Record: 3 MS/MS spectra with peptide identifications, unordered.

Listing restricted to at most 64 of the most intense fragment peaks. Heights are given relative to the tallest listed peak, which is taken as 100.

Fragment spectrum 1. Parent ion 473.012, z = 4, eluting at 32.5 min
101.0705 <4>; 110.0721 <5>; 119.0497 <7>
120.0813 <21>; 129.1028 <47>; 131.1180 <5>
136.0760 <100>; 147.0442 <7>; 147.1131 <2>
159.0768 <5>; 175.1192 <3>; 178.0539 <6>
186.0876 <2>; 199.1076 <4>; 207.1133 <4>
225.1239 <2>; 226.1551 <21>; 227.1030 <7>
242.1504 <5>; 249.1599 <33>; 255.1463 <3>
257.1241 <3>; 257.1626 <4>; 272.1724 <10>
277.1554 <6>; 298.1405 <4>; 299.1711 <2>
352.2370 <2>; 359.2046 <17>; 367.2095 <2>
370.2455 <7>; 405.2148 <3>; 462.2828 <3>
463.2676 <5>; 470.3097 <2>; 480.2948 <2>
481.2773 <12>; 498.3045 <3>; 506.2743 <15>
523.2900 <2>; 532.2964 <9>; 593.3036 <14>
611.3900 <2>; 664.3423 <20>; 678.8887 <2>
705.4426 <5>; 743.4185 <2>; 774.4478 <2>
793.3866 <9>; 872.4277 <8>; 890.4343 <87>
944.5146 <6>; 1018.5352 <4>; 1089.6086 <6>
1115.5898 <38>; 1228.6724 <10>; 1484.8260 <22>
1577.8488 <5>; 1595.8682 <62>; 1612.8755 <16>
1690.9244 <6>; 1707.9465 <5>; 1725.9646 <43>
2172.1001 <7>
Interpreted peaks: 175.1192 (y1+ +R) | 272.1724 (y2+ +P) | 359.2046 (y3+ +S) | 506.2743 (y4+ +F) | 593.3036 (y5+ +S) | 664.3423 (y6+ +A) | 793.3866 (y7+ +E) | 890.4343 (y8+ +P) | 1018.5352 (y9+ +K) | 1115.5898 (y10+ +P) | 1228.6724 (y11+ +I) | 678.8887 (y12++ +K) | 1484.8260 (y14+ +GA) | 1612.8755 (y15+ +Q) | 1725.9646 (y16+ +L) | 277.1554 (b2+ +YL) | 405.2148 (b3+ +Q) | 774.4478 (b7+) | 255.1463 (y2-NH3+) | 872.4277 (y8-H2O+) | 1595.8682 (y15-NH3+) | 1707.9465 (y16-H2O+) | 249.1599 (a2+) | 159.0768 (int. AS) | 186.0876 (int. QG) | 199.1076 (int. PE-CO) | 226.1551 (int. PK) | 227.1030 (int. PE) | 242.1504 (int. LQ) | 257.1241 (int. QGA) | 257.1626 (int. GAK) | 298.1405 (int. PEA) | 299.1711 (int. LQG) | 370.2455 (int. GAKI) | 523.2900 (int. PKPEA) | 101.0705 (imm. Q) | 120.0813 (imm. F) | 136.0760 (imm. Y)
Sequence: YLQGAKIPKPEASFSPR
Reliability: 99%
Formula: C87H137N23O24 | Calculated monoisotopic mass: 1888.0207 Da | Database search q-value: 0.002 | Protein's organism: Homo sapiens

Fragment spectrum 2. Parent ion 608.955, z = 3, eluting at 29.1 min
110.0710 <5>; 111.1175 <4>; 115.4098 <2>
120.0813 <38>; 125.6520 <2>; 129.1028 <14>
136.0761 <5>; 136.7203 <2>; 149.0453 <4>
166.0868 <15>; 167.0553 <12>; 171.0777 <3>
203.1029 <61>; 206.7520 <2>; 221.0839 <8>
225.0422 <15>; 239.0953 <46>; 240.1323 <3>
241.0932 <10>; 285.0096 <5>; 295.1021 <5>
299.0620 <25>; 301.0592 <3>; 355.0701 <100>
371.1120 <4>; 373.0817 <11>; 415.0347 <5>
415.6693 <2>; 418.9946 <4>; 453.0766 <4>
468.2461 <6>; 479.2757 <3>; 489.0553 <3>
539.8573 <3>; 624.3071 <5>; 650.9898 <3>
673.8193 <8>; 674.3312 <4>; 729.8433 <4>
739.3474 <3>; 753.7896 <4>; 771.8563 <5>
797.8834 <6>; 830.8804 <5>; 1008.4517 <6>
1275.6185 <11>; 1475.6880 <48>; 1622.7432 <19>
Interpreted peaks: 203.1029 (y2+ +PS) | 1008.4517 (b9+) | 1275.6185 (b12+ +PGI) | 673.8193 (b13++ +A) | 1475.6880 (b14+ +E) | 1622.7432 (b15+ +F) | 729.8433 (b14-NH3++) | 468.2461 (int. PGIAE) | 110.0710 (imm. H) | 120.0813 (imm. F)
Sequence: NTKESSSHHPGIAEFPS
Reliability: 90%
Formula: C78H117N23O28 | Calculated monoisotopic mass: 1823.8438 Da | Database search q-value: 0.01 | Protein's organism: Homo sapiens

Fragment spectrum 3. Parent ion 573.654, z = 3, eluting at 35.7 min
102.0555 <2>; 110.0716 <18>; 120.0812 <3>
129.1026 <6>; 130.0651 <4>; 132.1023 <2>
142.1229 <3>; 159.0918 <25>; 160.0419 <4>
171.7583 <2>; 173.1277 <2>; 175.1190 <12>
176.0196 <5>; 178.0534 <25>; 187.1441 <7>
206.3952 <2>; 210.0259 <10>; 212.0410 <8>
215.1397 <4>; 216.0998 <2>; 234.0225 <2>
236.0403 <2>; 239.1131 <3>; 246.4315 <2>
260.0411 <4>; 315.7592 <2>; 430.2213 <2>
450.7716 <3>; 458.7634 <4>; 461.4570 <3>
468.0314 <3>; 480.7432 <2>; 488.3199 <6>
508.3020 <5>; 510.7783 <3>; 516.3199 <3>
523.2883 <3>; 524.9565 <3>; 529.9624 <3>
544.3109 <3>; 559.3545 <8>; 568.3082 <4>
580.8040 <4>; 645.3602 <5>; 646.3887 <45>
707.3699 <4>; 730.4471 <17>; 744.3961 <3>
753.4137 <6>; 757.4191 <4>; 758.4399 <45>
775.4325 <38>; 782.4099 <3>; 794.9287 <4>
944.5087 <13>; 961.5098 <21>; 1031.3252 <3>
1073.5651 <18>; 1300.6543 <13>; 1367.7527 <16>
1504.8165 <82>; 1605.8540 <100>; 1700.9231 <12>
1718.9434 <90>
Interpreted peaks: 175.1190 (y1+ +R) | 488.3199 (y4+ +SLL) | 559.3545 (y5+ +A) | 646.3887 (y6+ +S) | 775.4325 (y7+ +E) | 961.5098 (y8+ +W) | 1367.7527 (y11+ +RIH) | 1504.8165 (y12+ +H) | 1605.8540 (y13+ +T) | 215.1397 (b2+ +IT) | 508.3020 (b4+ +HR) | 758.4399 (b6+ +IH) | 1073.5651 (b8+ +WE) | 580.8040 (b9++ +S) | 757.4191 (y7-H2O+) | 744.3961 (y12-NH3++) | 794.9287 (y13-NH3++) | 1300.6543 (b11-H2O+) | 707.3699 (b12-H2O++) | 187.1441 (a2+) | 730.4471 (a6+) | 1718.9434 (precursor+) | 239.1131 (int. TH) | 544.3109 (int. HRIH) | 102.0555 (imm. E) | 110.0716 (imm. H) | 159.0918 (imm. W)
Sequence: ITHRIHWESASLLR
Reliability: 99%
Formula: C77H123N25O20 | Calculated monoisotopic mass: 1717.9376 Da | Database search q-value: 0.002 | Protein's organism: Homo sapiens

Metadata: The biological material was derived from Homo sapiens. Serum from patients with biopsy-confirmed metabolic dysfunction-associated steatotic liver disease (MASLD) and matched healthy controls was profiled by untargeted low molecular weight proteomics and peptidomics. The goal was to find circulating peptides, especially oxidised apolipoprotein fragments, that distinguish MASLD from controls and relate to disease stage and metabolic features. Protease digestion: not performed. MS/MS acquired on Q Exactive.